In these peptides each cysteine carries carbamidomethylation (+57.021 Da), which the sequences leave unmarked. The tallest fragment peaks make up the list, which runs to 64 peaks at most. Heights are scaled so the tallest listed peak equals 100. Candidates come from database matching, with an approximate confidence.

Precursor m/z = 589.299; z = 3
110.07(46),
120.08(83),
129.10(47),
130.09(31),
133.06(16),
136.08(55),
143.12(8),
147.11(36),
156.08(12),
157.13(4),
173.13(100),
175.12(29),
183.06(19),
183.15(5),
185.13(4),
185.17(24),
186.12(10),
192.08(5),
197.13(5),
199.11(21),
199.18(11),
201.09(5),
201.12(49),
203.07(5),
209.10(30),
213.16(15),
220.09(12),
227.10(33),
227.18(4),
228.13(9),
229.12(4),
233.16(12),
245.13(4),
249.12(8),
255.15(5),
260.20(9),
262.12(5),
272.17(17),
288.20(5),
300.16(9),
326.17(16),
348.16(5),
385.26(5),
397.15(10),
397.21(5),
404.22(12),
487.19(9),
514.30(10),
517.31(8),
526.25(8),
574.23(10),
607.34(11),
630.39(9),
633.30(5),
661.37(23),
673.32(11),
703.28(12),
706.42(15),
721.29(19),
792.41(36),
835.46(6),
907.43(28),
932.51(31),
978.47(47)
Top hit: AHYN[Deamidated]SFLPEVAEFIK
Chance of being right: 0.98
PTMs: deamidation on N4; Molecular formula: C84H120N18O24; Calculated mass: 1764.8723 Da; Bonds covered: 10 of 14
Explained peaks: Imm-H 110.07; Imm-F 120.08; y1-H2O 129.10; y1-NH3 130.09; Imm-Y 136.08; y1 147.11; b2 209.10; y2 260.20; int. EVA 300.16; int. PEV 326.17; int. AEF 348.16; int. PEVA 397.21; b4 487.19; y9-H2O^2+ 514.30; int. PEVAE 526.25; b5 574.23; y5 607.34; int. PEVAEF 673.32; b6-H2O 703.28; y6 706.42; b6 721.29; y7 835.46; y8 932.51

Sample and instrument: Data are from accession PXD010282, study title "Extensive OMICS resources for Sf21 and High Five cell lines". The study's record names Spodoptera frugiperda and Trichoplusia ni. The digest was prepared with trypsin. Fragments with a clear isotope pattern were recalculated as singly charged ions.